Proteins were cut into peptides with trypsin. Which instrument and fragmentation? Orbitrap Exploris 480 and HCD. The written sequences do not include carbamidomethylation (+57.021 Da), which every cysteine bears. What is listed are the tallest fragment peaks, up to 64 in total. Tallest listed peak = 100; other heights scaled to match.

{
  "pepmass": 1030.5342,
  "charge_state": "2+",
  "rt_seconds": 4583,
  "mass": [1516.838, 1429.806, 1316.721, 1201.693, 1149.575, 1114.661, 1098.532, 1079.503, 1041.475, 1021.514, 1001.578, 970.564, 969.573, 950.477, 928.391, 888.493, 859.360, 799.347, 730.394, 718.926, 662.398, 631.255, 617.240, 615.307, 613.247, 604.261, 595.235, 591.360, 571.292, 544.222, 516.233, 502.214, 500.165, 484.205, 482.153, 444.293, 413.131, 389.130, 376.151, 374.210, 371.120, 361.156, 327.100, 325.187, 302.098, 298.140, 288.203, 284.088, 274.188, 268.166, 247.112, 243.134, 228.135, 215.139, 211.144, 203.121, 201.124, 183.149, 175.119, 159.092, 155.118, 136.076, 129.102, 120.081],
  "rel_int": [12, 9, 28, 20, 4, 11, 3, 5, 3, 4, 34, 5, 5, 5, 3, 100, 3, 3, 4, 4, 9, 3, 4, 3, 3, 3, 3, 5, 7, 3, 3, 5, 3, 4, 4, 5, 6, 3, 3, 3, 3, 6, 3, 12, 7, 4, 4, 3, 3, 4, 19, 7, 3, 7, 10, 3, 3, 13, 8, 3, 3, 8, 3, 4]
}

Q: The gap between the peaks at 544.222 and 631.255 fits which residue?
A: A gap of 87.033 fits serine (S), residue mass 87.032.

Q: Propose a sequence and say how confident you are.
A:
1. LEN[Deamidated]GESLDSLLPEAFAVVR - 0.95

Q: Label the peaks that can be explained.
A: y8 = 888.493, y9 = 1001.578, y12 = 1316.721, y11 = 1201.693, LP-CO internal = 183.149, y14 = 1516.838, y10 = 1114.661, LP internal = 211.144, y13 = 1429.806, y6 = 662.398, y1 = 175.119, a2 = 215.139, EN[Deamidated]G internal = 302.098, b2 = 243.134, y5 = 591.360, y4 = 444.293, immonium F = 120.081, PEA internal = 298.140, y2 = 274.188, b6 = 631.255, b5 = 544.222, N[Deamidated]GES internal = 389.130, b8 = 859.360, SL internal = 201.124, b9-H2O = 928.391, b10-H2O = 1041.475, a5 = 516.233, b6-H2O = 613.247, EN[Deamidated]G-H2O internal = 284.088

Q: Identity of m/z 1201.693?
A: Peak m/z 1201.693 -> y11: the last 11 residues (SLLPEAFAVVR), charge 1+.

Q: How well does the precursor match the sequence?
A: The error is +3.2 ppm relative to the theoretical m/z of 1030.5310.

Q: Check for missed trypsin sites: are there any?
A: There are none.

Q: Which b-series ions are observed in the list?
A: b2, b5, b6 and b8.